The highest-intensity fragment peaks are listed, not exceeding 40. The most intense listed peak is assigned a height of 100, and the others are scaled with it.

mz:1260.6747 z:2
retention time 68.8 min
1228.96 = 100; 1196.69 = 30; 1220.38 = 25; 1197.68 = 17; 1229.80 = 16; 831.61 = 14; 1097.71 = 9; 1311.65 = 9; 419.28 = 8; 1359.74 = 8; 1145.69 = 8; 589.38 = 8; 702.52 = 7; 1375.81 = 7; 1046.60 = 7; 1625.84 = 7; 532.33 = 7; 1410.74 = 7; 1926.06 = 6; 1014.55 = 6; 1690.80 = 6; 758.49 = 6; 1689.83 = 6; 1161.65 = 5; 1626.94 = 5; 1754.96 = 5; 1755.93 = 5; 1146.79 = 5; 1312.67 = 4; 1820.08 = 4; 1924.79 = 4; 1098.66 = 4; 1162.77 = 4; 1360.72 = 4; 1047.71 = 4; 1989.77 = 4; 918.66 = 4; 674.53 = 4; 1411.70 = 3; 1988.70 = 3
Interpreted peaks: 758.49 y7 | 1014.55 y9 +QQ | 1161.65 y10 +M[+15.9949] | 1375.81 y12 +DV | 1689.83 y15 +SQV | 419.28 b1 +[+304.2054]-N | 532.33 b2 +L | 589.38 b3 +G | 702.52 b4 +I | 831.61 b5 +E | 918.66 b6 +S | 1046.60 b7 +Q | 1145.69 b8 +V | 1359.74 b10 +DV | 674.53 a4 | 1047.71 b7 M+1 | 1146.79 b8 M+1 | 1162.77 y10 M+1 | 1360.72 b10 M+1 | 1690.80 y15 M+1
Ranking:
1) [+304.2054]-NLGIESQVDVM[+15.9949]QQATNAILR | high
PTMs: an iTRAQ 8-plex tag on the N-terminus and oxidation on M11
Formula: C99[13C]7H182N31[15N]O36S
Theoretical neutral mass: 2519.3320 Da
Backbone bonds with an ion: 11 of 19
Precursor neutral mass: 2519.335 Da
Order taken from the database: D9-V10, A14-R20

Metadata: In terms of species, the sample is from Rattus rattus. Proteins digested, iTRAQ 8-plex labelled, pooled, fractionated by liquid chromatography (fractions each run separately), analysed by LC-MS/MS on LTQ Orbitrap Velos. The sample: material: INS-1E insulinoma cells; strain: INS-1E. The protease here was trypsin. Run on LTQ Orbitrap Velos, fragmented with CID. Expect fragment mass errors of up to 0.5 m/z.